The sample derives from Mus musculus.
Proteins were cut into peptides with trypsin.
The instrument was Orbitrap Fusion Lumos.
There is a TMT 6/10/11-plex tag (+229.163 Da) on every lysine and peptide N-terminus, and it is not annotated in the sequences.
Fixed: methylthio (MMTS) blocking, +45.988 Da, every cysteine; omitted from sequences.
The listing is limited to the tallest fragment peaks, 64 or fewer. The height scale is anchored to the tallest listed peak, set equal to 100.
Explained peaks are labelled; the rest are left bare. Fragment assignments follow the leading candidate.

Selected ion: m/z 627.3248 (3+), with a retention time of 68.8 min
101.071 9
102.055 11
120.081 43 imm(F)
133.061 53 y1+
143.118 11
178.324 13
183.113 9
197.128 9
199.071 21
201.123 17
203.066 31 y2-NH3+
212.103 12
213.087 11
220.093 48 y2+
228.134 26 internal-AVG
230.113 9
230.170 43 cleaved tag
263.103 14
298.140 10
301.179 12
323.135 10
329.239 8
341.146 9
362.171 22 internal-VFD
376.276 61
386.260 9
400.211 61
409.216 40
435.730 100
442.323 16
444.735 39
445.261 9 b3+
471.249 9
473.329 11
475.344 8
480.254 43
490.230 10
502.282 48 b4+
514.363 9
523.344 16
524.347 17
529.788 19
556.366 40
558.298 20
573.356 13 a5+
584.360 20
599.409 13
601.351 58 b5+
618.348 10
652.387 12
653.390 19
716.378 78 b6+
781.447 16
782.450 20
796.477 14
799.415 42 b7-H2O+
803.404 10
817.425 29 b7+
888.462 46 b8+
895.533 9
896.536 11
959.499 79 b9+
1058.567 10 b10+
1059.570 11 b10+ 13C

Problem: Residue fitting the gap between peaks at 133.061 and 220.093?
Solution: Gap: 87.032 | Match: serine (S) | Residue mass: 87.032

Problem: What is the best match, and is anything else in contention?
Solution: GTGGVDTAAVGAVFDISN
Certainty: high, 99%
Other candidates: none

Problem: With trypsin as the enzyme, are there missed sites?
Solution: Missed sites: 0.